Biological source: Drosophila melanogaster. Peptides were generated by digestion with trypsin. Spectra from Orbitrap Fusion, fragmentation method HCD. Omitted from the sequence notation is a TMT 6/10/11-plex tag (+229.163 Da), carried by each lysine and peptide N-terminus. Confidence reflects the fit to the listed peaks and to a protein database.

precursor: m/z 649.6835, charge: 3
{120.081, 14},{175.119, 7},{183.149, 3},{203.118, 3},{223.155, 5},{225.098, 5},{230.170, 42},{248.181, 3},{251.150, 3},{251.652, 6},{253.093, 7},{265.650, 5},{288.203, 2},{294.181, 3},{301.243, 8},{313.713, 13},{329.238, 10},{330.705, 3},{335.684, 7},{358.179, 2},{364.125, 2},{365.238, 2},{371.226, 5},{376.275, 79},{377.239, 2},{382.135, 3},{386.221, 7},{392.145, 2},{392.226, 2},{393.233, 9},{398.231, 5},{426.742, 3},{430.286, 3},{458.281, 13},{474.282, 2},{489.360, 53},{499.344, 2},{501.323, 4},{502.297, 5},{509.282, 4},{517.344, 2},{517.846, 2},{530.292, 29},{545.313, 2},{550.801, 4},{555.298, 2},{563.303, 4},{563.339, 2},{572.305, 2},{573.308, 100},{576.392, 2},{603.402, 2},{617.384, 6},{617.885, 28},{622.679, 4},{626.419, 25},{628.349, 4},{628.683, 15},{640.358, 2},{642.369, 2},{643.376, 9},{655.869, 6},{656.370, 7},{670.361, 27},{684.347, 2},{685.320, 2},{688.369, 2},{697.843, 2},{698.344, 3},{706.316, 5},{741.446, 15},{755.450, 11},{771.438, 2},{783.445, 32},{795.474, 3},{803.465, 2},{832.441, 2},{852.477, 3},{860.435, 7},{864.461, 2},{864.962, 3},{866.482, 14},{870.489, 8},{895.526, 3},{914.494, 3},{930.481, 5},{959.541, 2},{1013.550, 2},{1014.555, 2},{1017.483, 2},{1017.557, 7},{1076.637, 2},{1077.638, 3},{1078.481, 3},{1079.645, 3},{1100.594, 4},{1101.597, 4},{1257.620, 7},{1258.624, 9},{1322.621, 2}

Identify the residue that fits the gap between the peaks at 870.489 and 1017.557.
Taking the difference yields 147.068, in agreement with phenylalanine (F), residue mass 147.068.

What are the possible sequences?
1. VEDPLM(ox)FEDHIK 99%

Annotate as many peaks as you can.
ion	m/z
immonium F	120.081
internal-HI-CO	223.155
internal-DH-CO	225.098
tag ion	230.170
internal-HI	251.150
internal-DH	253.093
a1	301.243
y3++	313.713
b1	329.238
internal-PLM(ox)	358.179
internal-EDH-H2O	364.125
y4++	371.226
y1	376.275
internal-EDH	382.135
internal-FED	392.145
y5-H2O++	426.742
a2	430.286
b2	458.281
y2	489.360
y6++	509.282
a3	545.313
b3-H2O	555.298
b3	573.308
y3	626.419
precursor-CH4SO+++	628.349
a4	642.369
b4	670.361
y4	741.446
a5	755.450
b5	783.445
y5-H2O	852.477
b6-CH4SO	866.482
y5	870.489
b6	930.481
b7-CH4SO	1013.550
b7-CH4SO iso1	1014.555
y6	1017.557
y7-CH4SO	1100.594
y7-CH4SO iso1	1101.597
b9-CH4SO	1257.620
b9-CH4SO iso1	1258.624

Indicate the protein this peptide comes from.
Larval serum protein 1 beta chain (Lsp1beta, P11996), residues 46 to 57.

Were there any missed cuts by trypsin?
Missed sites: 0.

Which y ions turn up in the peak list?
y1, y2, y3, y4, y5 and y6.

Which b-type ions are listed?
b1, b2, b3, b4, b5 and b6.